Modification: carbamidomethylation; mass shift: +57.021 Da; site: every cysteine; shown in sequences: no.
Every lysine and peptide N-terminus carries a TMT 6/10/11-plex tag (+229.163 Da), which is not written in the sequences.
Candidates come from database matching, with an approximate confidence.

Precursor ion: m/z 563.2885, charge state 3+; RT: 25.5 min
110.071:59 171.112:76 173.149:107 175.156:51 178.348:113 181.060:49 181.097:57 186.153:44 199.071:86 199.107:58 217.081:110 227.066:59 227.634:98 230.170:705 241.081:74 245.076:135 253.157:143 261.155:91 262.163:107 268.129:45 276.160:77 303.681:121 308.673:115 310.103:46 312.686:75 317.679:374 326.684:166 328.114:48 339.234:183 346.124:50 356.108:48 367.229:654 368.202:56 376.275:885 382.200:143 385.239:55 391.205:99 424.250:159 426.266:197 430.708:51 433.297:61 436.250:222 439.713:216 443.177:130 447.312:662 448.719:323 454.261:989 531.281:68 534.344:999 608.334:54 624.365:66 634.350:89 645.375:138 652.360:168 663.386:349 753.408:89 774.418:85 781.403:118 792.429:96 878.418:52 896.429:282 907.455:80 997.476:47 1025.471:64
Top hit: HSPTEDEESAK, probability 0.99
Modifications: only the fixed ones | Calculated monoisotopic mass: 1686.8466 Da | Share of listed intensity explained: 85% | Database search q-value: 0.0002 | From protein: Microtubule-associated protein 1B (MAP1B, P46821) | Position in protein: 969-979 | Taxon: Homo sapiens | Observed mass: 1686.844 Da | Residues whose order the peaks leave open: none
Peak assignments:
  534.344 y3
  454.261 b2
  376.275 y1
  230.170 cleaved tag
  447.312 y2
  367.229 b1
  317.679 b4-H2O 2+
  663.386 y4
  448.719 b6 2+
  896.429 b6
  436.250 b2-H2O
  439.713 b6-H2O 2+
  426.266 a2
  339.234 a1
  652.360 b4
  326.684 b4 2+
  382.200 b5-H2O 2+
  645.375 y4-H2O
  245.076 internal ED
  443.177 internal PTED
  781.403 b5
  217.081 internal ES
  391.205 b5 2+
  227.634 b2 2+
  792.429 y5
  753.408 a5
  634.350 b4-H2O
  199.071 internal ES-H2O
  774.418 y5-H2O
  907.455 y6
  276.160 b3 2+
  171.112 internal PT-CO
  624.365 a4
  1025.471 b7
  110.071 imm(H)
  227.066 internal ED-H2O
  199.107 internal PT
  181.097 internal PT-H2O
  878.418 b6-H2O
  346.124 internal TED
  328.114 internal TED-H2O
  997.476 a7

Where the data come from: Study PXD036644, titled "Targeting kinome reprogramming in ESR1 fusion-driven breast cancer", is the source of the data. Species in the dataset: Homo sapiens and Mus musculus. Sample details: material: patient-derived xenograft tumor; clinical group: ER-positive breast cancer; fraction: 05. Proteolysis: trypsin. Mass spectrometer: LTQ Orbitrap. Fragmentation method: HCD.